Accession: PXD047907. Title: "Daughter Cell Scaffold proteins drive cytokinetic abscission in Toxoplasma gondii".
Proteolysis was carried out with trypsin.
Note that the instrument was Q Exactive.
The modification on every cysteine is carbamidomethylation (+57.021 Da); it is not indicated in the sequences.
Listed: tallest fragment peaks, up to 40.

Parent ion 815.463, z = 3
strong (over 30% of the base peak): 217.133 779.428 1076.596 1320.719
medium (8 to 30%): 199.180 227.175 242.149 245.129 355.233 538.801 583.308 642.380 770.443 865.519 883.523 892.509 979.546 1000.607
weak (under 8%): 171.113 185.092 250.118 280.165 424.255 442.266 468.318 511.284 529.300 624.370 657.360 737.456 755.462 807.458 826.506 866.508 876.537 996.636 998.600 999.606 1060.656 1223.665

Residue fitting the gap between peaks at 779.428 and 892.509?
Between the peaks lies a gap of 113.081, matching leucine or isoleucine (L/I), for which the residue mass is 113.084.

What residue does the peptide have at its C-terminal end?
Lysine [K].

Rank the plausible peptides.
1) ILQISSLAGLQPFPSLPVYSSVK (confidence 0.99)

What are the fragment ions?
171.113: internal GL
185.092: internal PS
199.180: a2
217.133: internal PF-CO
227.175: b2
242.149: internal LQ
245.129: internal PF
355.233: b3
442.266: internal LQIS
468.318: b4
538.801: y10^2
583.308: y5
624.370: b6-H2O
642.380: b6
657.360: internal PSLPVY
737.456: b7-H2O
755.462: b7
779.428: y7
826.506: b8
865.519: b9-H2O
883.523: b9
892.509: y8
979.546: y9
1076.596: y10
1223.665: y11
1320.719: y12

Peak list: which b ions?
b2, b3, b4, b6, b7, b8 and b9.

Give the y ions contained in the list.
y5, y7, y8, y9, y10, y11 and y12.

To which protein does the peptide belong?
Oxidoreductase, short chain dehydrogenase/reductase family protein (TGGT1_231920, S7WJ25), residues 186 to 208.

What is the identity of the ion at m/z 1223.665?
What appears at m/z 1223.665 is y11, namely the last 11 residues (FPSLPVYSSVK), charge 1+.